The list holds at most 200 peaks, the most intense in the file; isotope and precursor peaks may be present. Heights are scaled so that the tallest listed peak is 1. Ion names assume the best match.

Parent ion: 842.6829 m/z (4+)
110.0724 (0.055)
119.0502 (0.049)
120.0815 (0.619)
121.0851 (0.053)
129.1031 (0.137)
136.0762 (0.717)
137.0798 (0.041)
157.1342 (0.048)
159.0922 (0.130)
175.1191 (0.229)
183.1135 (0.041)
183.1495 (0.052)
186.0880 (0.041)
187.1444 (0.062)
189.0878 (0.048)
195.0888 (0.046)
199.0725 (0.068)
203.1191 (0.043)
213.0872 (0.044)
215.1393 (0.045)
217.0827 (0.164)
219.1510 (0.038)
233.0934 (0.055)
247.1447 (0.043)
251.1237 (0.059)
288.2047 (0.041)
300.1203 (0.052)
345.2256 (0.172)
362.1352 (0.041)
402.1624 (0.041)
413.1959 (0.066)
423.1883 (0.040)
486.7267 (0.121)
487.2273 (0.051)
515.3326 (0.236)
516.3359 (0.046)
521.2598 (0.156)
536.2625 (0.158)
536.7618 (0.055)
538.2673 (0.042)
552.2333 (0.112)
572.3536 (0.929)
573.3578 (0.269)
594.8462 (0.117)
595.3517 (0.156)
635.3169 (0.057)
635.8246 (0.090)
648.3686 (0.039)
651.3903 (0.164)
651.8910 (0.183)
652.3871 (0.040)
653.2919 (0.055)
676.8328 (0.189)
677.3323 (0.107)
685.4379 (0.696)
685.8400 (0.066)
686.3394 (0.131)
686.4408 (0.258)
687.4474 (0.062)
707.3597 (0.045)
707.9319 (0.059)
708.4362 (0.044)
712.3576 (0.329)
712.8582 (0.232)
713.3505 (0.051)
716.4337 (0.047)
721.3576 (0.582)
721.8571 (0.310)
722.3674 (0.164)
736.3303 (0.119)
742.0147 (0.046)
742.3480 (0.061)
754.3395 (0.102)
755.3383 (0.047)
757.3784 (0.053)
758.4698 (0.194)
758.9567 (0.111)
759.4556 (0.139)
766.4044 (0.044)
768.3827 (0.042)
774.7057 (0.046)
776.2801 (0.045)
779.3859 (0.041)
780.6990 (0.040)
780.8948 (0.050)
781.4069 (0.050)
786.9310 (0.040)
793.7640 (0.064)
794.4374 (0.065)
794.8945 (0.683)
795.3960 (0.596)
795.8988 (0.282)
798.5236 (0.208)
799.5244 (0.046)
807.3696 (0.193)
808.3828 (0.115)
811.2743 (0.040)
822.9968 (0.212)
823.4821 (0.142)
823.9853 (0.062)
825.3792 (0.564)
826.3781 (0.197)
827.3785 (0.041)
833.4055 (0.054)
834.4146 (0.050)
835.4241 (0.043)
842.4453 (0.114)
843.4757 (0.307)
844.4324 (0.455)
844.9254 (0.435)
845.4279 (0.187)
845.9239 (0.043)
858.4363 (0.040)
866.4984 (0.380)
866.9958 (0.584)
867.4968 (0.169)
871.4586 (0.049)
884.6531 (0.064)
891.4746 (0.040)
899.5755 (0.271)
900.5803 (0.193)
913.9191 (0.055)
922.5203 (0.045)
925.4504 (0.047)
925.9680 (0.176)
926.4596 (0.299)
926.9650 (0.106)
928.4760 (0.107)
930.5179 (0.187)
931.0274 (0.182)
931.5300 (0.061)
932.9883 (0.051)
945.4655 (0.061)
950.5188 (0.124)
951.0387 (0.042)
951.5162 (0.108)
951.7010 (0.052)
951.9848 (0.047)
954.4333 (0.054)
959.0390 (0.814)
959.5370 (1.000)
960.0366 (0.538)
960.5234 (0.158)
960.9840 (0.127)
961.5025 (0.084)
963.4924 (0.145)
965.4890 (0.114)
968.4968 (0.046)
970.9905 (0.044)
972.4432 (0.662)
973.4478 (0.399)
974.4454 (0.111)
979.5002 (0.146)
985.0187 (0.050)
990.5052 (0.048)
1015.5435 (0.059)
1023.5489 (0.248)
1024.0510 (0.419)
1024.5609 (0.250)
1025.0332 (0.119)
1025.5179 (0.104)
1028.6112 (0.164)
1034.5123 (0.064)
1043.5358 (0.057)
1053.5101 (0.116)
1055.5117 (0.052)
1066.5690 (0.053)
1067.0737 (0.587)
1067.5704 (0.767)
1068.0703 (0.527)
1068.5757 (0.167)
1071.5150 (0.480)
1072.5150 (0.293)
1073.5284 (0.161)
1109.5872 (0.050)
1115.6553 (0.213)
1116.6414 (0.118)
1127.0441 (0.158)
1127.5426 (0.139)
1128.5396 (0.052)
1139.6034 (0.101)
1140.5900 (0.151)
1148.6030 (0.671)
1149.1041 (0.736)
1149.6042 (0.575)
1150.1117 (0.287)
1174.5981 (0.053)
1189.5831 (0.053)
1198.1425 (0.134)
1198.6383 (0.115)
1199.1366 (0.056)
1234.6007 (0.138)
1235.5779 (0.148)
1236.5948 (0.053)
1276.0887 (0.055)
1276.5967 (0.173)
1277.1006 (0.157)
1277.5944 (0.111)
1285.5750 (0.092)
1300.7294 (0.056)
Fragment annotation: [(572.3536, "y6"), (136.0762, "Imm-Y"), (685.4379, "y7"), (794.8945, "b14²⁺"), (120.0815, "Imm-F"), (795.3960, "b14²⁺ iso1"), (721.3576, "b13²⁺"), (844.4324, "b15²⁺"), (712.3576, "b13-H2O²⁺"), (721.8571, "b13²⁺ iso1"), (795.8988, "b14²⁺ iso2"), (899.5755, "y9"), (573.3578, "y6 iso1"), (686.4408, "y7 iso1"), (515.3326, "y5"), (712.8582, "b13-H2O²⁺ iso1"), (175.1191, "y1"), (1115.6553, "y11"), (798.5236, "y8"), (900.5803, "y9 iso1"), (676.8328, "b12-H2O²⁺"), (925.9680, "b16²⁺"), (1276.5967, "b23-NH3²⁺"), (345.2256, "y3"), (1028.6112, "y10"), (1277.1006, "b23-NH3²⁺ iso1"), (521.2598, "b9²⁺"), (963.4924, "y18²⁺"), (686.3394, "b12²⁺ iso1"), (1053.5101, "b19-H2O²⁺"), (1277.5944, "b23-NH3²⁺ iso2"), (677.3323, "b12-H2O²⁺ iso1"), (635.8246, "b11²⁺ iso1"), (685.8400, "b12²⁺"), (687.4474, "y7 iso2"), (635.3169, "b11²⁺"), (1300.7294, "y13"), (110.0724, "Imm-H"), (1276.0887, "b23-H2O²⁺"), (121.0851, "Imm-F iso1"), (990.5052, "y19-NH3²⁺"), (516.3359, "y5 iso1"), (799.5244, "y8 iso1"), (402.1624, "int. SEGQ"), (288.2047, "y2"), (137.0798, "Imm-Y iso1")]
Best candidate: AFLERGHTEIDTAFVYSEGQSETILGGLGLR with an M+1 precursor 90%
Monoisotopic mass: 3365.6892 Da
Explained intensity: 32%
Protein match: Aldo-keto reductase family 7 member A3 (AKR7A3, O95154)
Protein positions: 34-64
Organism: Homo sapiens
Order taken from the database: A1-E9, I10-D11, S17-E18, G19-Q20, G27-L28

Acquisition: The sample is from Homo sapiens. Peptides were generated by digestion with trypsin. Precursors were fragmented using HCD.